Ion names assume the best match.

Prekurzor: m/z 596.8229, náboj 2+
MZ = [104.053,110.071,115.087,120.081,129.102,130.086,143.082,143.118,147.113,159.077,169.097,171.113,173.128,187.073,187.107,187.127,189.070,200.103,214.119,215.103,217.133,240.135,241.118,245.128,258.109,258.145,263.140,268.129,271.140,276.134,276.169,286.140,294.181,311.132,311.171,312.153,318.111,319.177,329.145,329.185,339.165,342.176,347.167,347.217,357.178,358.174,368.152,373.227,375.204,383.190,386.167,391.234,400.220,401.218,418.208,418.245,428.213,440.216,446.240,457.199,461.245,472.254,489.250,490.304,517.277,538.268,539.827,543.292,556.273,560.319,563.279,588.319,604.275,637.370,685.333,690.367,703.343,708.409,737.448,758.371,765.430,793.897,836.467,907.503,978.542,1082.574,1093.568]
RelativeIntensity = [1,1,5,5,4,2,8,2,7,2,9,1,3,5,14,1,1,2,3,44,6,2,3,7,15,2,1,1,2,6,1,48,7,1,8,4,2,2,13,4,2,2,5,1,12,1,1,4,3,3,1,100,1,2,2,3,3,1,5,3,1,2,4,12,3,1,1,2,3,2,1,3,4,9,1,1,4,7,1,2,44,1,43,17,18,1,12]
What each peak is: int AA-CO 115.087 | Imm-F 120.081 | y1-H2O 129.102 | y1-NH3 130.086 | int AA 143.082 | y1 147.113 | int DA-CO 159.077 | int DA 187.073 | a2 187.107 | int AAG 200.103 | int AAA 214.119 | b2 215.103 | int PF-CO 217.133 | int PF 245.128 | int DAA 258.109 | a3 258.145 | b3-H2O 268.129 | int AAAG 271.140 | int GAF 276.134 | y2-H2O 276.169 | b3 286.140 | y2 294.181 | int DAAA 329.145 | a4 329.185 | b4-H2O 339.165 | b4 357.178 | int GAFV 375.204 | y3 391.234 | a5 400.220 | b5 428.213 | y4 490.304 | b7 556.273 | y5 637.370 | b8-H2O 685.333 | b8 703.343 | y6 708.409 | y7 765.430 | y8 836.467 | y9 907.503 | y10 978.542 | y11 1093.568
Suggested sequence: VDAAAGAFVPFK
Conf.: confident
Modifications: none
Molecular formula: C57H85N13O15
Bond coverage: 11 of 11
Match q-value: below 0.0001
Protein match: Cell division protein FtsA (Amuc_1101, B2UR42)
Protein positions: 568-579

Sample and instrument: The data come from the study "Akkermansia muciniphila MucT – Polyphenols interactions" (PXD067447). The sample is from Akkermansia muciniphila ATCC BAA-835. The sample: strain: MucT (ATCC BAA-835); material: cells; medium: basal medium; treatment: vehicle control; time: 21 h. Digestion enzyme: trypsin. Acquired on Orbitrap Exploris 480 with HCD.